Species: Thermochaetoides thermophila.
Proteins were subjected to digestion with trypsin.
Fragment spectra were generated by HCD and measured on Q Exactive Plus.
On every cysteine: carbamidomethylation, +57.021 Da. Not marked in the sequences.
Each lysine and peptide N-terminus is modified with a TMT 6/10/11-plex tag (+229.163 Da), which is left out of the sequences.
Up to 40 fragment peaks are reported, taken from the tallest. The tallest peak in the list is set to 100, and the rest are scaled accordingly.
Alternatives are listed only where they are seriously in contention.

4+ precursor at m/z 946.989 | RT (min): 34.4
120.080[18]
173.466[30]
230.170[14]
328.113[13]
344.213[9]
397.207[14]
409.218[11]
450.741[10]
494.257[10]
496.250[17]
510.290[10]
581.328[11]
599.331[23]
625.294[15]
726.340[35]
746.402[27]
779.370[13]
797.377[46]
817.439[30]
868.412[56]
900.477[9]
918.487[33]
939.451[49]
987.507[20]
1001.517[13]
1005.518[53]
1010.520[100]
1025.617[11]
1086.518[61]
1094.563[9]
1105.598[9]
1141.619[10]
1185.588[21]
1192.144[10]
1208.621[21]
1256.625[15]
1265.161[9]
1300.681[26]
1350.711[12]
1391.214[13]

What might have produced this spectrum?
NPSAFATSPDDATASKPAVELAVFAAATESFSR
Estimated confidence: 99%

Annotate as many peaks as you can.
- immonium F, 120.080
- intact tag, 230.170
- int(PDD), 328.113
- b1, 344.213
- int(PAVE), 397.207
- y3, 409.218
- y4, 496.250
- b3-H2O, 510.290
- b4-H2O, 581.328
- b4, 599.331
- y5, 625.294
- y6, 726.340
- b5, 746.402
- y7-H2O, 779.370
- y7, 797.377
- b6, 817.439
- y8, 868.412
- b7-H2O, 900.477
- b7, 918.487
- y9, 939.451
- b8-H2O, 987.507
- b16-H2O²⁺, 1001.517
- b8, 1005.518
- b16²⁺, 1010.520
- y10, 1086.518
- b18²⁺, 1094.563
- y19²⁺, 1105.598
- y11, 1185.588
- b20²⁺, 1208.621
- y12, 1256.625
- b21²⁺, 1265.161
- b22²⁺, 1300.681

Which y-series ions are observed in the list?
y3, y4, y5, y6, y7, y8, y9, y10, y11, y12 and y19.

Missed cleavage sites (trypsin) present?
It has none.